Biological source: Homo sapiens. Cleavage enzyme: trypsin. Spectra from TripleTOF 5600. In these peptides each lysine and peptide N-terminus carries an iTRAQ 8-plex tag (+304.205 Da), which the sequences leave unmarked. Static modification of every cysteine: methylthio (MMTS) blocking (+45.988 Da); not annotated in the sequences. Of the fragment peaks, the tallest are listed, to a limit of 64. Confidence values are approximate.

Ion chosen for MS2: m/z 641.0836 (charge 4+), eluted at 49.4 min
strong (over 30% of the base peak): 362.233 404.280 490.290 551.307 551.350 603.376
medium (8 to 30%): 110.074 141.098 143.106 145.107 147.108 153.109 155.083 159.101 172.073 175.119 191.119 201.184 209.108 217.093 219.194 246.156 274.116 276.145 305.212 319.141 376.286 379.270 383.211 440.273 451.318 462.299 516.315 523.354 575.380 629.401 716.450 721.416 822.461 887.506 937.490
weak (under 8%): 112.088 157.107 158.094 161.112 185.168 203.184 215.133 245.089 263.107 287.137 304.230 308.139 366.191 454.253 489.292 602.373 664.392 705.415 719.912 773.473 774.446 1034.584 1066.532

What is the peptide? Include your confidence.
#1 GQIIGNFQAFDEDTGLPAHAR (confidence 0.99)

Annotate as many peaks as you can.
y1 at 175.12 | y2 at 246.16 | y3 at 383.21 | y4 at 454.25 | y5 at 551.31 | y6 at 664.39 | y7 at 721.42 | y8 at 822.46 | y9 at 937.49 | y10 at 1066.53 | b1 at 362.23 | b2 at 490.29 | b3 at 603.38 | b4 at 716.45 | b5 at 773.47 | b7 at 1034.58 | y1-NH3 at 158.09 | y3-NH3 at 366.19 | a2 at 462.30 | a3 at 575.38 | int GN at 172.07 | int GNF at 319.14 | immonium H at 110.07 | immonium R-NH3 at 112.09 | whole tag at 305.21

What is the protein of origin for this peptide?
Desmoglein-2 (DSG2, Q14126), residues 407 to 427.

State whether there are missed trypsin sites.
Zero.

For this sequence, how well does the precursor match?
The calculated value is m/z 641.0817, and the resulting error is +3.0 ppm.

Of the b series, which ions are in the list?
b1, b2, b3, b4, b5 and b7.